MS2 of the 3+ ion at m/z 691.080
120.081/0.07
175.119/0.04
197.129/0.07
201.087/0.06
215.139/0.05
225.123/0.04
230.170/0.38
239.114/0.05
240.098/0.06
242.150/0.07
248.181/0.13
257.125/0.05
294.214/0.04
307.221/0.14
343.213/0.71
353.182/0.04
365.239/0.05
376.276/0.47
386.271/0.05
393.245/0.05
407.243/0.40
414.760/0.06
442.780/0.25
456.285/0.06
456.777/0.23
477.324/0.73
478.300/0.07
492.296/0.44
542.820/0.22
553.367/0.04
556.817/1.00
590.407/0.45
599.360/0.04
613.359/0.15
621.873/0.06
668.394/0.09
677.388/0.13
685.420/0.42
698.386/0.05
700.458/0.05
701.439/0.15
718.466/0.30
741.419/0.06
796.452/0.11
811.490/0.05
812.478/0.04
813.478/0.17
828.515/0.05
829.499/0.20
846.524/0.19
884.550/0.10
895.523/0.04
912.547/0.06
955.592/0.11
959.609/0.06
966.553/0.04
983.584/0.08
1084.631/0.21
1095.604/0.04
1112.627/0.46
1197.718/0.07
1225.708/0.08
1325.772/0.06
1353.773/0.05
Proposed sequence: (+229.16)-RLADQVAEIQQLTK(+229.16)
Confidence: 99%
PTMs: a TMT 6/10/11-plex tag on the N-terminus and a TMT 6/10/11-plex tag on K14
Molecular formula: C85[13C]8H161N23[15N]2O27
Matched intensity: 85%
Bonds covered: 11 of 13
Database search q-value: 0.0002
Species: Homo sapiens
Observed mass: 2070.218 Da
Ions assigned: 197.13 [internal-LT-H2O], 201.09 [internal-AE], 215.14 [internal-LT], 230.17 [intact tag], 242.15 [internal-IQ], 257.13 [internal-QQ], 343.21 [b4++], 376.28 [y1], 386.27 [b1], 407.24 [b5++], 414.76 [y5-H2O++], 456.78 [b6++], 477.32 [y2], 492.30 [b7++], 553.37 [b3-NH3], 556.82 [b8++], 590.41 [y3], 613.36 [b9++], 668.39 [b4-NH3], 677.39 [b10++], 685.42 [b4], 700.46 [y4-H2O], 701.44 [y4-NH3], 718.47 [y4], 741.42 [b11++], 796.45 [b5-NH3], 813.48 [b5], 828.52 [y5-H2O], 829.50 [y5-NH3], 846.52 [y5], 884.55 [a6], 895.52 [b6-NH3], 912.55 [b6], 955.59 [a7], 959.61 [y6], 966.55 [b7-NH3], 983.58 [b7], 1084.63 [a8], 1095.60 [b8-NH3], 1112.63 [b8], 1197.72 [a9], 1225.71 [b9], 1325.77 [a10], 1353.77 [b10]

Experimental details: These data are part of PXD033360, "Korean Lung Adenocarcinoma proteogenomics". Sample: Homo sapiens. The sample: material: lung tissue; clinical group: never-smoker lung adenocarcinoma without EGFR or ALK alteration; extract: tryptic peptides, high-pH reversed-phase fraction, global proteome; fraction: 3. Proteolytic enzyme: trypsin. Recorded with HCD fragmentation (instrument: Q Exactive).